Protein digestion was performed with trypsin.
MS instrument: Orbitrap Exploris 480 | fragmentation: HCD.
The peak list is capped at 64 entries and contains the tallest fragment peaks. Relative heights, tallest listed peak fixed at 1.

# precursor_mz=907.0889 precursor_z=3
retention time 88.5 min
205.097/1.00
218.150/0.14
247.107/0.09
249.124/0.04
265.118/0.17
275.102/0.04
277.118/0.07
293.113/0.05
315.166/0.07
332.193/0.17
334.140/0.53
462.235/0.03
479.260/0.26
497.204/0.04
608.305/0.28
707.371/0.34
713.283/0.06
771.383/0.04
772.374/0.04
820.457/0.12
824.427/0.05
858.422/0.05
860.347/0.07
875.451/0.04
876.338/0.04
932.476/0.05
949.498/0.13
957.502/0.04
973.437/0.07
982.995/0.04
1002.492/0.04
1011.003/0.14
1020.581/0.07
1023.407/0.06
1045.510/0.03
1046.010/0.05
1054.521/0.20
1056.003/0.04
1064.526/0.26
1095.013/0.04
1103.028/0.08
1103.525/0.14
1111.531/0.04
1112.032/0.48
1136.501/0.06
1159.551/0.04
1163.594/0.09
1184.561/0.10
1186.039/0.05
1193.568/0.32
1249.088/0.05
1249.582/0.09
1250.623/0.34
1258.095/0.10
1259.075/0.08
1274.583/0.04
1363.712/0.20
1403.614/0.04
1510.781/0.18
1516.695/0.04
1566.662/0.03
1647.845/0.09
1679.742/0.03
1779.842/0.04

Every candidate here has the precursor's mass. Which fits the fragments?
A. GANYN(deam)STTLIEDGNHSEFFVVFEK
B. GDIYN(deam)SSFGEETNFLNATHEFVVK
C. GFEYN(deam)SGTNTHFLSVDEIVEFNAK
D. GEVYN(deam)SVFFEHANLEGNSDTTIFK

Candidate C.

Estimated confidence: confident
Interpreted peaks: 205.10 [b2], 218.15 [y2], 249.12 [int FE-CO], 265.12 [int EY-CO], 275.10 [int EY-H2O], 277.12 [int FE], 293.11 [int EY], 315.17 [y3-NH3], 332.19 [y3], 334.14 [b3], 462.24 [y4-NH3], 479.26 [y4], 497.20 [b4], 608.31 [y5], 707.37 [y6], 820.46 [y7], 824.43 [y14++], 932.48 [y8-NH3], 949.50 [y8], 1002.49 [y18-NH3++], 1011.00 [y18++], 1045.51 [y19-H2O++], 1046.01 [y19-NH3++], 1054.52 [y19++], 1064.53 [y9], 1103.03 [y20-H2O++], 1103.53 [y20-NH3++], 1112.03 [y20++], 1163.59 [y10], 1184.56 [y21-H2O++], 1193.57 [y21++], 1249.09 [y22-H2O++], 1249.58 [y22-NH3++], 1250.62 [y11], 1258.10 [y22++], 1363.71 [y12], 1510.78 [y13], 1647.85 [y14]